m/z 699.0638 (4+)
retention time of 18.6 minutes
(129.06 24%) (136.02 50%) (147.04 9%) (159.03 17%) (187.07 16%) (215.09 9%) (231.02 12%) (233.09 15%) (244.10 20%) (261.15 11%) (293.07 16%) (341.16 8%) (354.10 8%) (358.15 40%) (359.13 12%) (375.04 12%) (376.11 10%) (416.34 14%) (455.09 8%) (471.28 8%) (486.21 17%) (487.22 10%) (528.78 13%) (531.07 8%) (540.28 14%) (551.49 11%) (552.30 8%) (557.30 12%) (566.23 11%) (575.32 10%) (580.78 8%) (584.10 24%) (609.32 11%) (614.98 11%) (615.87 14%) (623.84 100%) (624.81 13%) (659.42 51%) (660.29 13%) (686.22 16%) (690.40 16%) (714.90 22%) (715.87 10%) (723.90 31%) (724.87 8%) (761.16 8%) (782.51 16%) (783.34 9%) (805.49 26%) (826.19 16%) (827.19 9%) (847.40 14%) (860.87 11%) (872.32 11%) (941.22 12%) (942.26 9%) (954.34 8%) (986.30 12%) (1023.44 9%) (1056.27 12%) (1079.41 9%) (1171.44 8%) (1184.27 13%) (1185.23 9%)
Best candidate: SEHTELEDDQYEAPYNWEAKPNK, 0.99
Modified residues: none; Chemical formula: C122H173N31O45; Bond coverage: 19 of 22; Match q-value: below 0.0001; Protein match: DNA-directed RNA polymerase II subunit RPB3 (Polr2C, O97183); Location: 207-229; Protein's organism: Drosophila melanogaster; Precursor neutral mass: 2792.226 Da; Residues the ladder does not order: S1-H3, L6-E7
Peak assignments: 147.04: y1; 261.15: y2; 358.15: y3; 486.21: y4; 557.30: y5; 686.22: y6; 872.32: y7; 986.30: y8; 575.32: y9++; 623.84: y10++; 659.42: y11++; 723.90: y12++; 805.49: y13++; 354.10: b3; 455.09: b4; 584.10: b5; 826.19: b7; 941.22: b8; 471.28: b8++; 1056.27: b9; 528.78: b9++; 1184.27: b10; 714.90: y12-H2O++; 136.02: imm(Y); 159.03: imm(W); 359.13: y3 isotope; 827.19: b7 isotope; 1185.23: b10 isotope

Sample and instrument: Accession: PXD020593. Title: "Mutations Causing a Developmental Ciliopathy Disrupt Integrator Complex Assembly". Organisms in this study: Drosophila melanogaster and Homo sapiens. Nuclear extracts, anti-FLAG agarose immunoprecipitation, S-Trap digestion with trypsin; nanoLC-MS/MS on C18 PepMap column, Orbitrap Fusion, positive mode top-speed DDA with ion-trap CID MS/MS, label free. Sample conditions: strain: S2. Enzymatic digestion was performed using trypsin. The mass spectrometer was Orbitrap Fusion. MS2 resolution: low (0.5 m/z tolerance).